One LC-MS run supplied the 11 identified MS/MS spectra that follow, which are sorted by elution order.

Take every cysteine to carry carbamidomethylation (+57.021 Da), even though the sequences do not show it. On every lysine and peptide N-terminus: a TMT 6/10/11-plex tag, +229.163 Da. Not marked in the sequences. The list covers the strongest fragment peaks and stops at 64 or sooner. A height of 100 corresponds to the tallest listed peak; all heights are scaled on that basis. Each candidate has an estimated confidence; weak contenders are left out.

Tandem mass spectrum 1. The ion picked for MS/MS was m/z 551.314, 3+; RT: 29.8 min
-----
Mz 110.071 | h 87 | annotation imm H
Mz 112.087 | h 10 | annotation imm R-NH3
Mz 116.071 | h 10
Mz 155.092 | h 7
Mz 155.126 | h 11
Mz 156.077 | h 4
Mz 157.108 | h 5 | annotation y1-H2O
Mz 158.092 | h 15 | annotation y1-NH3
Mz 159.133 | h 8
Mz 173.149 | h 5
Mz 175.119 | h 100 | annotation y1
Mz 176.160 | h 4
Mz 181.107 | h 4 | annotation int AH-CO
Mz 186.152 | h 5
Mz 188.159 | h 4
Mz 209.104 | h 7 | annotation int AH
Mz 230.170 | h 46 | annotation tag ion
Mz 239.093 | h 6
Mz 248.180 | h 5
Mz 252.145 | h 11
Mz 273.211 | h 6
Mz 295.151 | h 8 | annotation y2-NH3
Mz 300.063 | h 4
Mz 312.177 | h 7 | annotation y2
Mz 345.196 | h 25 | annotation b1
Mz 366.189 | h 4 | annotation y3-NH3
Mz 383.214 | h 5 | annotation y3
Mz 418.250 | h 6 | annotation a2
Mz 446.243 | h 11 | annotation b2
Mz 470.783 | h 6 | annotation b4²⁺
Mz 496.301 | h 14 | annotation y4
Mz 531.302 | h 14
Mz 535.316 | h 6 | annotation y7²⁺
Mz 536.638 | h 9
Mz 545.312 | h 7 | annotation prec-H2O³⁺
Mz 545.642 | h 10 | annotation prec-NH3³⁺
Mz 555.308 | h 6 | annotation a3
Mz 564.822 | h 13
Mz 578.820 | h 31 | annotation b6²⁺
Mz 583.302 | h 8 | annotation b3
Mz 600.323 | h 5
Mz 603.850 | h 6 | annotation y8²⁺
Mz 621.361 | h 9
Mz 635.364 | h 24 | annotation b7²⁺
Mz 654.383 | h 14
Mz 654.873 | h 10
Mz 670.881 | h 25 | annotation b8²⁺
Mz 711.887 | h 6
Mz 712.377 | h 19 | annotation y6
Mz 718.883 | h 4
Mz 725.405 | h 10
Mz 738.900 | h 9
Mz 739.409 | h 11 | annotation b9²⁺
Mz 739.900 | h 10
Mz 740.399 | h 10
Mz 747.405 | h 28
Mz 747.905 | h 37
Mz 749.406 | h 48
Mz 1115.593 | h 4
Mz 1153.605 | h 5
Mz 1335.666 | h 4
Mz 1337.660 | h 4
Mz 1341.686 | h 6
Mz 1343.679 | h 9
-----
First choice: DTHKSEIAHR
Est. probability: 99%
Calculated mass: 1650.9207 Da
Bond coverage: 8 of 9
Residues whose order the peaks leave open: S5-E6

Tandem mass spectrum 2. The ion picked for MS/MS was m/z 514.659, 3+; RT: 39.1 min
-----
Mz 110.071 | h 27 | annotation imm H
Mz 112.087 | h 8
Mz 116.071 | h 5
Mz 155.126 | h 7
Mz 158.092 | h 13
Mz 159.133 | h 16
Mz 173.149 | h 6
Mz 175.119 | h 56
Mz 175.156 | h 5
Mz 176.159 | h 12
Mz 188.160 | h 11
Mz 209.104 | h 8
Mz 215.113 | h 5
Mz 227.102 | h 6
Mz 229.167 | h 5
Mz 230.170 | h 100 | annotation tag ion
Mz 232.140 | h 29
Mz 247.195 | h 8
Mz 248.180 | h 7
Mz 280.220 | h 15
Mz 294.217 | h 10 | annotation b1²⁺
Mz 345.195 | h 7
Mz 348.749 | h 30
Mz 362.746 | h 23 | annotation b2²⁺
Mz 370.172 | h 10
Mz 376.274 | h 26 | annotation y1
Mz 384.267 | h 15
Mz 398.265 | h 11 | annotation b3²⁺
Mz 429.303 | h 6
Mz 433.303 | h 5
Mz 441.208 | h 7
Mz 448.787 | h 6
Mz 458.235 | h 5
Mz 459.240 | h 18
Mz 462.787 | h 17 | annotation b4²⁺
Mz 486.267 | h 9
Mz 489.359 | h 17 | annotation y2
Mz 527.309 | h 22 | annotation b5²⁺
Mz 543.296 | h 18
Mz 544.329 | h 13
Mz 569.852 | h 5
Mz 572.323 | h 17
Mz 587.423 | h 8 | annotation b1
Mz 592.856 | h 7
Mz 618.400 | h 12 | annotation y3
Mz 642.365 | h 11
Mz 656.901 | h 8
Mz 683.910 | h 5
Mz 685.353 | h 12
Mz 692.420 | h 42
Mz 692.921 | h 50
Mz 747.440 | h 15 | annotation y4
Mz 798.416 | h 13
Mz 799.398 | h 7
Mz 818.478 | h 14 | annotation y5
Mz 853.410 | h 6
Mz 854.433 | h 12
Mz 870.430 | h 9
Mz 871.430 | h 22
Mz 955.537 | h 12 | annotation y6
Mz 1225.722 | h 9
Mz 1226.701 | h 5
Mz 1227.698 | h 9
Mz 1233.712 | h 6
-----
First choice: KHAEELK
Est. probability: 99%
Calculated mass: 1540.9546 Da
Bond coverage: 6 of 6
Residues whose order the peaks leave open: none

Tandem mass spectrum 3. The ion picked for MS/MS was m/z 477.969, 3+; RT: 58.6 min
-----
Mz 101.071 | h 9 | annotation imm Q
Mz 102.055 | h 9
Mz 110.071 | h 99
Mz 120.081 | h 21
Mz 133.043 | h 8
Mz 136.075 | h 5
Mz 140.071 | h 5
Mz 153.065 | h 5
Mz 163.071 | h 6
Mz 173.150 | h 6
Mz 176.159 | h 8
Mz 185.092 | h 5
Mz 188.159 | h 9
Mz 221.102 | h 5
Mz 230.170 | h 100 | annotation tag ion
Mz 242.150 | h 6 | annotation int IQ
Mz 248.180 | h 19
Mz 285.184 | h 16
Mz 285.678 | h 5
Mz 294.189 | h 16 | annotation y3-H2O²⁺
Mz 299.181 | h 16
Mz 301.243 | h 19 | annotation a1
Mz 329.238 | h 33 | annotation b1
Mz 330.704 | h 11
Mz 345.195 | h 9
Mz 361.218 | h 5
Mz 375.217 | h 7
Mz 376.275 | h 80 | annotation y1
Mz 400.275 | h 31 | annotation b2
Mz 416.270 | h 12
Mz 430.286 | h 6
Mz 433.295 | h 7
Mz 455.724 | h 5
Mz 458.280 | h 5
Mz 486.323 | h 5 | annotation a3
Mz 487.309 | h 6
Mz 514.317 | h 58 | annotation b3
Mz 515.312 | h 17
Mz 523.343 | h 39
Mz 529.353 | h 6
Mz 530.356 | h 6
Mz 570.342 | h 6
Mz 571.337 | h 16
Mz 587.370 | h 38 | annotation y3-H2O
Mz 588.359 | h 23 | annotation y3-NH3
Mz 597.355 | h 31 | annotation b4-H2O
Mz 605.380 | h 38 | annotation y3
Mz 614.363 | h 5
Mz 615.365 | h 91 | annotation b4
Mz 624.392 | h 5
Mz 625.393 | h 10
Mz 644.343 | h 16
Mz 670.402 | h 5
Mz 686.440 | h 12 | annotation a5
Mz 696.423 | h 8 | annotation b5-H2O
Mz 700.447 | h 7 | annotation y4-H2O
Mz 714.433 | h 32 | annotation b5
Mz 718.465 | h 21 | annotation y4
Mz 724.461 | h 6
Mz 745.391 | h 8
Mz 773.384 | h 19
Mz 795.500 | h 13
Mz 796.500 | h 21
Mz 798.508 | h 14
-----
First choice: VANTVIQTK
Est. probability: 98%
Calculated mass: 1430.8863 Da
Bond coverage: 7 of 8
Residues whose order the peaks leave open: Q7-T8

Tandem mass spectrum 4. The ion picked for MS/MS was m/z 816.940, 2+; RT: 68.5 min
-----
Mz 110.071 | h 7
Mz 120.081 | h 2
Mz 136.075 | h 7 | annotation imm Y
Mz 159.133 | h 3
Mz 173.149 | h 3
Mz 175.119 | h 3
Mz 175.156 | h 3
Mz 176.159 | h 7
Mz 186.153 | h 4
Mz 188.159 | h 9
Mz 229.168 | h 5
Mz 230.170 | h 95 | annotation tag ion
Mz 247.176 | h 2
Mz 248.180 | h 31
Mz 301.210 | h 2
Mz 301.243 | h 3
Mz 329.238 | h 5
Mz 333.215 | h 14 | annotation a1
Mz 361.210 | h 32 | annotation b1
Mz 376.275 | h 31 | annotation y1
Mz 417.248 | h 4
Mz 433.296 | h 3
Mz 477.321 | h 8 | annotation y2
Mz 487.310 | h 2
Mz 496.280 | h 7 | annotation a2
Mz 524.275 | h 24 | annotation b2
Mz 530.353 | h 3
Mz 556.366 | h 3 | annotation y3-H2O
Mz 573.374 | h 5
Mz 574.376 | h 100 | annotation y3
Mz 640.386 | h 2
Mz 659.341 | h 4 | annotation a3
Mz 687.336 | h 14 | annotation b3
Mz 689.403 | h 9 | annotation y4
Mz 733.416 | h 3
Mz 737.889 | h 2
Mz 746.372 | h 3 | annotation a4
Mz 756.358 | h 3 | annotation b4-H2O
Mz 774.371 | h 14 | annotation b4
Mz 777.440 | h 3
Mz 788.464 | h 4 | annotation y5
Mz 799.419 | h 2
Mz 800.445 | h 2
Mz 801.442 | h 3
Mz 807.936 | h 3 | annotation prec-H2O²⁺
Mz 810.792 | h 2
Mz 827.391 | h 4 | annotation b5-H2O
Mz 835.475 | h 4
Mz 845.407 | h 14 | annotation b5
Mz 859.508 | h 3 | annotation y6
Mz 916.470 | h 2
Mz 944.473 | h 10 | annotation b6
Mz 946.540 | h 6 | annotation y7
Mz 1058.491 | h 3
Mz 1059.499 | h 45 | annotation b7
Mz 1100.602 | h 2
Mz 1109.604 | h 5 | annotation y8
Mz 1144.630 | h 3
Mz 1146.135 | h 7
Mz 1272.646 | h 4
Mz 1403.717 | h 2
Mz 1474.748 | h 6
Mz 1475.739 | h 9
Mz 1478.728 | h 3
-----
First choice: MYYSAVDPTK
Est. probability: 99%
Calculated mass: 1631.8635 Da
Bond coverage: 9 of 9
Residues whose order the peaks leave open: none

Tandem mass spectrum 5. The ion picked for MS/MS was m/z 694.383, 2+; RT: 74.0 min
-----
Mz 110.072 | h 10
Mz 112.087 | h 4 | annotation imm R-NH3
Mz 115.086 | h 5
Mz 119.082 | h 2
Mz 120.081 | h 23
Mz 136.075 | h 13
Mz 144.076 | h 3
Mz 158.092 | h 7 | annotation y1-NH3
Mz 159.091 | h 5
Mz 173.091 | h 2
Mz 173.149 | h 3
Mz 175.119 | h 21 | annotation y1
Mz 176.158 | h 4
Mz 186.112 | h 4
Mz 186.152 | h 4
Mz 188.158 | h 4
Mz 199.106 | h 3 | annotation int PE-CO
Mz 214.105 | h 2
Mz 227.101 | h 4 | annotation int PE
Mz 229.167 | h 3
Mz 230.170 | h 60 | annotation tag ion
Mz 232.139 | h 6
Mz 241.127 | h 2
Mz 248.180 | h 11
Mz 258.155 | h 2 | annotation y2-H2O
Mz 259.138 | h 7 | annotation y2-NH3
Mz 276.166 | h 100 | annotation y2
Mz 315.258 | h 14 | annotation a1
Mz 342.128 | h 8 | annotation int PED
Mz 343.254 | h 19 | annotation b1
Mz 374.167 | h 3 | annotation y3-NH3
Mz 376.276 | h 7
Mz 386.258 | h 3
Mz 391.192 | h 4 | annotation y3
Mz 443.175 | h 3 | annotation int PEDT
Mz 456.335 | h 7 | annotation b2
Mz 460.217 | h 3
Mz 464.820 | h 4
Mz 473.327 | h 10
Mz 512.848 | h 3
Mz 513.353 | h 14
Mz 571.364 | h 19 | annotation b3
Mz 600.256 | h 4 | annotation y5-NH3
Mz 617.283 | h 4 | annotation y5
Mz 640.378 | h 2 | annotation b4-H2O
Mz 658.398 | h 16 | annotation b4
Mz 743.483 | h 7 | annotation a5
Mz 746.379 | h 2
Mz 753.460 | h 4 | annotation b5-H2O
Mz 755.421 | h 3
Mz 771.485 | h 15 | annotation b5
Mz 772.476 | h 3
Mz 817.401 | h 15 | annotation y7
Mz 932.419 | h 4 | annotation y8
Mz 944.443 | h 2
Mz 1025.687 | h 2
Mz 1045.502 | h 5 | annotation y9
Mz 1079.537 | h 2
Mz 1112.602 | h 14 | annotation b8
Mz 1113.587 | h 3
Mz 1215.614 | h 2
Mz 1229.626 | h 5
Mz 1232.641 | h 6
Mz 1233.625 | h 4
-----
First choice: LLDSLPEDTR
Est. probability: 99%
Calculated mass: 1386.7557 Da
Bond coverage: 8 of 9
Residues whose order the peaks leave open: P6-E7

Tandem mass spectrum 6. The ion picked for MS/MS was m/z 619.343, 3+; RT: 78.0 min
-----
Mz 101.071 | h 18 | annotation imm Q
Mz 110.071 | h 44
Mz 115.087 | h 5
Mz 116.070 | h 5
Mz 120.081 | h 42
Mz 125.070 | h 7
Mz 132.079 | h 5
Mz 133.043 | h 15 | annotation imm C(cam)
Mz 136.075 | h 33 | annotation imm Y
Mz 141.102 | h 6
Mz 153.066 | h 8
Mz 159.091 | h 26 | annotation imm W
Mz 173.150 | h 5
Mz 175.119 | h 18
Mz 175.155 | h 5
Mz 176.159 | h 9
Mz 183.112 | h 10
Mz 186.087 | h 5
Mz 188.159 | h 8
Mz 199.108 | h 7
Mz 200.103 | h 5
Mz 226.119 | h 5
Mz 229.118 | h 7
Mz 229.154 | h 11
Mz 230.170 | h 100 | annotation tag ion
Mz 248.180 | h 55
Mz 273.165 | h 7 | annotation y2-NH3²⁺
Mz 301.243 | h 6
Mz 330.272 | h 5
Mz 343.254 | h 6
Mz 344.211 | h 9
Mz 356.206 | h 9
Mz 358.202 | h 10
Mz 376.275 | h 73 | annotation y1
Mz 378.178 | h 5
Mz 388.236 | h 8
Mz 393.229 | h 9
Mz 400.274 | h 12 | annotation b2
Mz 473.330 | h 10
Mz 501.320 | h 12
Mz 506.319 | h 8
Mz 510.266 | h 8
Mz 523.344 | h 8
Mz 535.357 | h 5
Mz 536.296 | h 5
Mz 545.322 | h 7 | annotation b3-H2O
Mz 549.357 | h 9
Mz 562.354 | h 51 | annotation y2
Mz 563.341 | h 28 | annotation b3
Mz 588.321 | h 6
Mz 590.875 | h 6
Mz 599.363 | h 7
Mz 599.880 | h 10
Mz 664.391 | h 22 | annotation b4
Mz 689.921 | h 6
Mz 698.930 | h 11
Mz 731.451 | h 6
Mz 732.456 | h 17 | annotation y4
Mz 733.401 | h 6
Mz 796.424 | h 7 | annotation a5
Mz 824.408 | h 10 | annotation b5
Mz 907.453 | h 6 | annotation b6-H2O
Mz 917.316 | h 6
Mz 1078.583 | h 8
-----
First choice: GLYTCTAQGIWK
Est. probability: 99%
Calculated mass: 1855.0068 Da
Bond coverage: 7 of 11
Residues whose order the peaks leave open: G1-L2, T6-Q8, G9-I10

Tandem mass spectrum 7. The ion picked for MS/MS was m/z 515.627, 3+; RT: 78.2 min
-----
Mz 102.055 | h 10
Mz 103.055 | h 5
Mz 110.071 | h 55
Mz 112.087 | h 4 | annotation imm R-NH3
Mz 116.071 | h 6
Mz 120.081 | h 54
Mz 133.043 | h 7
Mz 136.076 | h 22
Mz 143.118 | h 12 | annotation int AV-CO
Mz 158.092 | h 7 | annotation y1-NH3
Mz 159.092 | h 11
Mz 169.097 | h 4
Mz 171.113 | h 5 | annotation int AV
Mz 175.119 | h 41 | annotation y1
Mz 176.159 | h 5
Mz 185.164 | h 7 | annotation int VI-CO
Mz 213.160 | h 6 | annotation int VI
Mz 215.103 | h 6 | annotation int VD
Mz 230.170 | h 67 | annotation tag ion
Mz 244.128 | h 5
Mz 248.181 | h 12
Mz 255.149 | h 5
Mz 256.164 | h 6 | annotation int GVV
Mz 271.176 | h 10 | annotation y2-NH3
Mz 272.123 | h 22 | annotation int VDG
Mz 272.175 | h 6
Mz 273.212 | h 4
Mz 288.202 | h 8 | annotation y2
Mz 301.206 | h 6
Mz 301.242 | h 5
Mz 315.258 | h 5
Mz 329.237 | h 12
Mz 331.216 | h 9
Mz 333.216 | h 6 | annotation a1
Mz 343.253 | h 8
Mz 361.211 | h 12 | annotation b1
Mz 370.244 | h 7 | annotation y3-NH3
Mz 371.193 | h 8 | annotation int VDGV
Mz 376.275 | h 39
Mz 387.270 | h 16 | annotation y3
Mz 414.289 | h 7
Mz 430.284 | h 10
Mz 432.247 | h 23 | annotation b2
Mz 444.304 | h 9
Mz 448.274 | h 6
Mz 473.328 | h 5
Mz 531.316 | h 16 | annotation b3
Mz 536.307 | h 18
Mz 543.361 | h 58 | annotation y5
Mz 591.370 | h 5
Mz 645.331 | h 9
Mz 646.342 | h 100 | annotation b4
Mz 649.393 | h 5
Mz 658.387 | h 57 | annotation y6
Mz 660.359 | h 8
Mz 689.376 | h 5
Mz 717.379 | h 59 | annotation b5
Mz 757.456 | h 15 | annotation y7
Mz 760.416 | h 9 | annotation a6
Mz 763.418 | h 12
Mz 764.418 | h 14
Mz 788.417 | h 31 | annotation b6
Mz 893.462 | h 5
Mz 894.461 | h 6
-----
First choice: MAVDAAVDGVVIR
Est. probability: 99%
Calculated mass: 1543.8595 Da
Bond coverage: 11 of 12
Residues whose order the peaks leave open: G9-V10

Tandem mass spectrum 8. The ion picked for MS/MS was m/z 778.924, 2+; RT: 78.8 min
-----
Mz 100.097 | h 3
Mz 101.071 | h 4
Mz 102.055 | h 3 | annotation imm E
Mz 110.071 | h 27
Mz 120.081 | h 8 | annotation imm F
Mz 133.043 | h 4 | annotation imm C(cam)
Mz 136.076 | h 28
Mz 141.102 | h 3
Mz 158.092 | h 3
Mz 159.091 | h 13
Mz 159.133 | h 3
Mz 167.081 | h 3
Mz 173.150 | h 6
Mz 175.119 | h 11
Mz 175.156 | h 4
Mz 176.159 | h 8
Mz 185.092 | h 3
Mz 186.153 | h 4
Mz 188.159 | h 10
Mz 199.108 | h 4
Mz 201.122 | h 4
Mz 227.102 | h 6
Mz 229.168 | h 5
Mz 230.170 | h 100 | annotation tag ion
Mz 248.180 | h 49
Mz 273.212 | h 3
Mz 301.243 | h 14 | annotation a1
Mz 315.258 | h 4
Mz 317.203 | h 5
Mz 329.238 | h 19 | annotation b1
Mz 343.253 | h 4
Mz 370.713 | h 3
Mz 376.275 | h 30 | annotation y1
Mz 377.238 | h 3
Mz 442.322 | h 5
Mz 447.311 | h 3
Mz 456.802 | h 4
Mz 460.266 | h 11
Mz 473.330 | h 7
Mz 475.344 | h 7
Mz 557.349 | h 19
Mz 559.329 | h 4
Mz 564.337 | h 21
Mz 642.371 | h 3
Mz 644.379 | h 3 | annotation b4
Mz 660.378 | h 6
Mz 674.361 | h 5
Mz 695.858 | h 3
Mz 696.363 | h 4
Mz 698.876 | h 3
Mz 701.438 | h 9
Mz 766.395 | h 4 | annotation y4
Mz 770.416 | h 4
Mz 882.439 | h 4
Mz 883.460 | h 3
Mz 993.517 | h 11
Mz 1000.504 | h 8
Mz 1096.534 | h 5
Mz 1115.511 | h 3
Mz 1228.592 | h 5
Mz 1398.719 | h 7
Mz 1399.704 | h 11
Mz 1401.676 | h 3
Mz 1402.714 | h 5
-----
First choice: VTDVFETCK
Est. probability: 90%
Calculated mass: 1555.8322 Da
Bond coverage: 4 of 8
Residues whose order the peaks leave open: T2-V4, E6-C8

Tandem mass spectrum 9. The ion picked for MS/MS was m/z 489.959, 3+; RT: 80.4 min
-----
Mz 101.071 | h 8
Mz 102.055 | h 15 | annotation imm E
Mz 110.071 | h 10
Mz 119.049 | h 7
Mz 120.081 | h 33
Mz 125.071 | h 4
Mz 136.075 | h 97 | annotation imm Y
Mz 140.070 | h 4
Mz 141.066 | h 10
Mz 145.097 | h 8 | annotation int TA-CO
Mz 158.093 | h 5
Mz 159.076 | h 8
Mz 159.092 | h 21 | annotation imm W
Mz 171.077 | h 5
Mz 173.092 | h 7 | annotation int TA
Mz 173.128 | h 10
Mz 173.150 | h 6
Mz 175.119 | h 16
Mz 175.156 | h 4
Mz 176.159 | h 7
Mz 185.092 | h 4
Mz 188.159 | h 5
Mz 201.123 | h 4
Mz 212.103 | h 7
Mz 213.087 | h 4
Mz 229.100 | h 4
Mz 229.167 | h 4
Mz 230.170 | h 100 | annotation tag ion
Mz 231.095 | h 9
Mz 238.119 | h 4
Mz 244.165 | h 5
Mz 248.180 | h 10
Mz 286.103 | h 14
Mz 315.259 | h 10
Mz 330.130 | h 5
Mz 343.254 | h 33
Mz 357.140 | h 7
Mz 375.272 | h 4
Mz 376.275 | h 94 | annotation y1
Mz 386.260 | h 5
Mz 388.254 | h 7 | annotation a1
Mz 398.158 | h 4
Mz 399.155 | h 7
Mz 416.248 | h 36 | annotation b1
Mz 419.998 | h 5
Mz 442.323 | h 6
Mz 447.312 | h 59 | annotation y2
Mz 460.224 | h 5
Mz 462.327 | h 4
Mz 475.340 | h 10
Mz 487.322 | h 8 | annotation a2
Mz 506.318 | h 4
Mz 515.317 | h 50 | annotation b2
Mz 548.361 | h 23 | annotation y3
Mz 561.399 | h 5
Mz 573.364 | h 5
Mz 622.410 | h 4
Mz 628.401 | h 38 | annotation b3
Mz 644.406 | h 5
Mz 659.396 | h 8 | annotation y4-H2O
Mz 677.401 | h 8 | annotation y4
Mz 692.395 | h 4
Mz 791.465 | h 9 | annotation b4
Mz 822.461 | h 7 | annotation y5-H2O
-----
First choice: WVLYETAK
Est. probability: 99%
Calculated mass: 1466.8539 Da
Bond coverage: 7 of 7
Residues whose order the peaks leave open: none

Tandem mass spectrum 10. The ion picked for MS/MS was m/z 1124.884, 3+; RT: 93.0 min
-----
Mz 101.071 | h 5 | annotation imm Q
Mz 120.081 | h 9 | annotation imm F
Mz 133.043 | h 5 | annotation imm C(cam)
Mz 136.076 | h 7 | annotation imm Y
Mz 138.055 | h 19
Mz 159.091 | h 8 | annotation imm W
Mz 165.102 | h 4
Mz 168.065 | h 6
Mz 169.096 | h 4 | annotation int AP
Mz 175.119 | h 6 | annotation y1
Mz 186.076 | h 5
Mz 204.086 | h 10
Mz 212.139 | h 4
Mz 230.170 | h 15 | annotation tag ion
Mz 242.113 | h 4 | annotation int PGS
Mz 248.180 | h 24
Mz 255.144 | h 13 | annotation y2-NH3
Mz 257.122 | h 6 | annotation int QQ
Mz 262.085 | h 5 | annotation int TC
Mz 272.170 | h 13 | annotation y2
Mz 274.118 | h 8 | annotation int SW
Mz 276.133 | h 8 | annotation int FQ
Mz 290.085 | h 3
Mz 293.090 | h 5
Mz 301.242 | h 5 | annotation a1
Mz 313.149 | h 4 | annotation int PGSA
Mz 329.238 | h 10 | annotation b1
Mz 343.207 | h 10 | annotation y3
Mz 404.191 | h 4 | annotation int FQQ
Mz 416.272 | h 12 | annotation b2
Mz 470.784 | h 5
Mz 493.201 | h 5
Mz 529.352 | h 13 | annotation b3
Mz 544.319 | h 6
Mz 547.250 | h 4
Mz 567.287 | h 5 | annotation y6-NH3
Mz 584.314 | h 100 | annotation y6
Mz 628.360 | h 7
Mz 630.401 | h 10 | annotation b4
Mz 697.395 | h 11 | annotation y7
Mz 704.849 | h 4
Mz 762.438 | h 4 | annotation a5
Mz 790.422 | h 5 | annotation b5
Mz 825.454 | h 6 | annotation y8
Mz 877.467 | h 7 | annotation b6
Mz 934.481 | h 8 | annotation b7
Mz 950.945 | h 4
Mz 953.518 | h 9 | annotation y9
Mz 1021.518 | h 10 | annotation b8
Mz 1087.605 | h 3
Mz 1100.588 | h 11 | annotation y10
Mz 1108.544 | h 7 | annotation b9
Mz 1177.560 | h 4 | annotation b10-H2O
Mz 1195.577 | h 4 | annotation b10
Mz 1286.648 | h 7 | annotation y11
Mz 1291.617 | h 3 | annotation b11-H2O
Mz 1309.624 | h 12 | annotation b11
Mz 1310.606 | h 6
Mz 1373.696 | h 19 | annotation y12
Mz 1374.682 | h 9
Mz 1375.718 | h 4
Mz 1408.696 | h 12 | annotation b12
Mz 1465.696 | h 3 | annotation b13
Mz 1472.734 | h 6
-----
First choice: VSITCSGSSSNVGTGNYVSWFQQIPGSAPR
Est. probability: 99%
Calculated mass: 3371.6407 Da
Bond coverage: 23 of 29
Residues whose order the peaks leave open: T14-V18, P25-S27

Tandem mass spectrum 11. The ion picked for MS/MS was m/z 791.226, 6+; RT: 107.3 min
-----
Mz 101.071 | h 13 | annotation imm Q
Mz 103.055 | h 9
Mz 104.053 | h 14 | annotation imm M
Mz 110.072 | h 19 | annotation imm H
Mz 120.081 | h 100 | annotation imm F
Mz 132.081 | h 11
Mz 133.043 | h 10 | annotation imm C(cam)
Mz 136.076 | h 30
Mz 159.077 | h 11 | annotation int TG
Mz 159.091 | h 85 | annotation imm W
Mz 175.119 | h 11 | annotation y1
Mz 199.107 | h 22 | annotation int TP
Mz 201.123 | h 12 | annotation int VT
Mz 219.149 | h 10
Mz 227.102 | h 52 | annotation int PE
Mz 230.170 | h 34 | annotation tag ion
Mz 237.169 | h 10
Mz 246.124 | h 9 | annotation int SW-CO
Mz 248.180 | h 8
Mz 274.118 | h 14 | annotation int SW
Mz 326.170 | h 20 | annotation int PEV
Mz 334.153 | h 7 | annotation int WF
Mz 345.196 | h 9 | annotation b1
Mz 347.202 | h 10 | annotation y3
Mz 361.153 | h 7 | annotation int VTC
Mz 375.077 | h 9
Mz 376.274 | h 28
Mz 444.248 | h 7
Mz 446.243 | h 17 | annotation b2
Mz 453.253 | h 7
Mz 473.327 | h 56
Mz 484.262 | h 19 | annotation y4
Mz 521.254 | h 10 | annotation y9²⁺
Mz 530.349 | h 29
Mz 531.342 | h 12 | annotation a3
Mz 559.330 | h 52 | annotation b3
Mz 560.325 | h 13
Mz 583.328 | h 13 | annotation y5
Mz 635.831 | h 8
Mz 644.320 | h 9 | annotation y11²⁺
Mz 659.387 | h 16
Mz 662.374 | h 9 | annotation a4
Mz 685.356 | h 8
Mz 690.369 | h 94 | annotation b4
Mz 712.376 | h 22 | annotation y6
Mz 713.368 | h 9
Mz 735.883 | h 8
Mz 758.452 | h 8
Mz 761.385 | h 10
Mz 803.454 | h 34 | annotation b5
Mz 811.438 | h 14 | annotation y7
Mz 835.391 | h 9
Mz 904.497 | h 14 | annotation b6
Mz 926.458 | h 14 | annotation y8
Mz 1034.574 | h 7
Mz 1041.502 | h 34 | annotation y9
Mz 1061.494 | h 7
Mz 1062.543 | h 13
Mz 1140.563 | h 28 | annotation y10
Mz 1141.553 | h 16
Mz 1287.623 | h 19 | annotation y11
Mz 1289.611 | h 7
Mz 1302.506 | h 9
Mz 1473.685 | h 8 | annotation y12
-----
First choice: DTLMITGTPEVTCVVVNVGHDNPEVQFSWFVDDVEVHTAR
Est. probability: 90%
Calculated mass: 4741.2995 Da
Bond coverage: 17 of 39
Residues whose order the peaks leave open: G7-S28, T38-A39

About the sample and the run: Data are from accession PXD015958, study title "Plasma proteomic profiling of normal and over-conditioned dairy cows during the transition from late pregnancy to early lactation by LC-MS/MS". The analysed material came from Bos taurus. The study asks how the plasma proteome of dairy cows changes during the transition from late pregnancy to early lactation, and whether it differs between over-conditioned (high body condition score) and normal cows. Plasma from 5 cows per group at days -49, +7 and +21 relative to calving was measured by TMT 10plex quantitative proteomics, with a pooled internal standard in each plex. Sample details: strain: Holstein; material: blood plasma. Proteolysis was carried out with trypsin. Mass spectrometer: Q Exactive Plus.